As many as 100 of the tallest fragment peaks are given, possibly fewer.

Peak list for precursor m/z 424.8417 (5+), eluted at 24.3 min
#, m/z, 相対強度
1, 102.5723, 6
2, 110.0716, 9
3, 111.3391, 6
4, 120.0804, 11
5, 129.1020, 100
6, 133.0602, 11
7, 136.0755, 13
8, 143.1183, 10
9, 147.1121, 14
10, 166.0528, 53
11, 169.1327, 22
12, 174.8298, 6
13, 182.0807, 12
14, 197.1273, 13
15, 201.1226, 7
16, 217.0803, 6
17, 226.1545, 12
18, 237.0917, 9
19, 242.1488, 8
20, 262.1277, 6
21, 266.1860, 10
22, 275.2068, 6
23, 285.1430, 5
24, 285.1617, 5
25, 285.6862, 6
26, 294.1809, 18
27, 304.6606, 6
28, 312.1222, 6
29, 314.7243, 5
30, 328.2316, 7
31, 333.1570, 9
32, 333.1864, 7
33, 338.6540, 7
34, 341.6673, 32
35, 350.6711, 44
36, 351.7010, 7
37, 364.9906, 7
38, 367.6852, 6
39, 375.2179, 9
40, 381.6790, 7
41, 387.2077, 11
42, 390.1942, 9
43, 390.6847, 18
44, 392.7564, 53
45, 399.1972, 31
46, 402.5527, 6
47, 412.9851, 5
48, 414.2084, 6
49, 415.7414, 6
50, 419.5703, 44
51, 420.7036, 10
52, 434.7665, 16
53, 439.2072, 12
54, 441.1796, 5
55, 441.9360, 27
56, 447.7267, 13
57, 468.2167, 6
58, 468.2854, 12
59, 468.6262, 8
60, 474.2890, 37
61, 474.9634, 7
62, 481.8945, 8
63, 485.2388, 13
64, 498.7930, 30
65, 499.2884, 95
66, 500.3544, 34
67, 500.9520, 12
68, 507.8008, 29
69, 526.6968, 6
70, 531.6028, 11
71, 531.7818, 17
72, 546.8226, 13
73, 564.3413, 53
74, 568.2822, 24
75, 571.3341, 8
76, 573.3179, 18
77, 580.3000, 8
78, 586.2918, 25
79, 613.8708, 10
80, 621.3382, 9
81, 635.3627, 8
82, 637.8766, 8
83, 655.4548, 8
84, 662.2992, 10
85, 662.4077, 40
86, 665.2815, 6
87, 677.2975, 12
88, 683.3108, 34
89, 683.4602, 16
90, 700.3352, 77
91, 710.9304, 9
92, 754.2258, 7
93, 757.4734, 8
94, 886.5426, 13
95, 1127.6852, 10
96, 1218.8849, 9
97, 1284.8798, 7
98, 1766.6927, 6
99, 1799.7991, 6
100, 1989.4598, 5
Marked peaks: 147.11 (y1); 275.21 (y2); 500.35 (y4); 314.72 (y5^2); 886.54 (y7); 507.80 (y8^2); 1127.69 (y9); 564.34 (y9^2); 613.87 (y10^2); 662.41 (y11^2); 441.94 (y11^3); 710.93 (y12^2); 474.29 (y12^3); 285.16 (b2); 414.21 (b3); 485.24 (b4); 586.29 (b5); 700.34 (b6); 350.67 (b6^2); 399.20 (b7^2); 447.73 (b8^2); 129.10 (y1-H2O); 434.77 (y7-H2O^2); 498.79 (y8-H2O^2); 499.29 (y8-NH3^2); 468.22 (b4-NH3); 568.28 (b5-H2O); 285.14 (b5-NH3^2); 683.31 (b6-NH3); 341.67 (b6-H2O^2); 390.19 (b7-H2O^2); 390.68 (b7-NH3^2); 439.21 (b8-NH3^2); 169.13 (internal-PV-CO); 197.13 (internal-PV); 226.15 (internal-KP); 242.15 (internal-IQ); 294.18 (internal-PPV)
Top candidate: QREATNPPVIQEEKPKKK
Reliability: 0.99
Formula: C92H158N28O29
Calculated mass: 2119.1750 Da
Taxon: Homo sapiens
Order not shown by the fragments: Q1-R2, P15-K16

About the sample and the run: Organism: Homo sapiens. Fragment ions were generated by HCD.